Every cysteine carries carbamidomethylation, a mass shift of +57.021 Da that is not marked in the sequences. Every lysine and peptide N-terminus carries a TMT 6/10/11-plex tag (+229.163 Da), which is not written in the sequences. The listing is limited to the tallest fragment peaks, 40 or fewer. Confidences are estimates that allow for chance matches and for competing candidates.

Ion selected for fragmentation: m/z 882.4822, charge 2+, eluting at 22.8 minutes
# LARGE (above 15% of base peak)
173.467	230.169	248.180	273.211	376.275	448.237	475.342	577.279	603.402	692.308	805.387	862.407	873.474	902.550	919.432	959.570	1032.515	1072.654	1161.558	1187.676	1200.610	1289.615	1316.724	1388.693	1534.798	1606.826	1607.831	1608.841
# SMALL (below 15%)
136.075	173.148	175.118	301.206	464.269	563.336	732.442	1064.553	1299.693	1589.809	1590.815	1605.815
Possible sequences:
#1 W(+31.99)EDIGGLEQVK: 0.90
Elemental formula: C73[13C]8H128N16[15N]2O25 | Theoretical neutral mass: 1762.9507 Da | Mass error: -0.5 ppm | Share of listed intensity explained: 68% | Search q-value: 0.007 | Species: Chaetomium thermophilum | Precursor neutral mass: 1762.950 Da
Peak annotations:
230.169 → tag ion
376.275 → y1
448.237 → b1
475.342 → y2
577.279 → b2
603.402 → y3
692.308 → b3
732.442 → y4
805.387 → b4
862.407 → b5
873.474 → precursor-H2O++
902.550 → y6
919.432 → b6
959.570 → y7
1032.515 → b7
1072.654 → y8
1161.558 → b8
1187.676 → y9
1289.615 → b9
1299.693 → y10-NH3
1316.724 → y10
1388.693 → b10

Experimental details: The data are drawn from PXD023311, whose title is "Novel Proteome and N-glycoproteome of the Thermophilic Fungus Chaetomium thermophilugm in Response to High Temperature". The sample material stems from Thermochaetoides thermophila. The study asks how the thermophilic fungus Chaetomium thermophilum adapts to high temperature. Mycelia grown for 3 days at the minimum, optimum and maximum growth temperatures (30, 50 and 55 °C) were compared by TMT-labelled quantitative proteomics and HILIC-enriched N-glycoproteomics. Proteins were proteolysed with trypsin. Acquisition: HCD on Q Exactive Plus.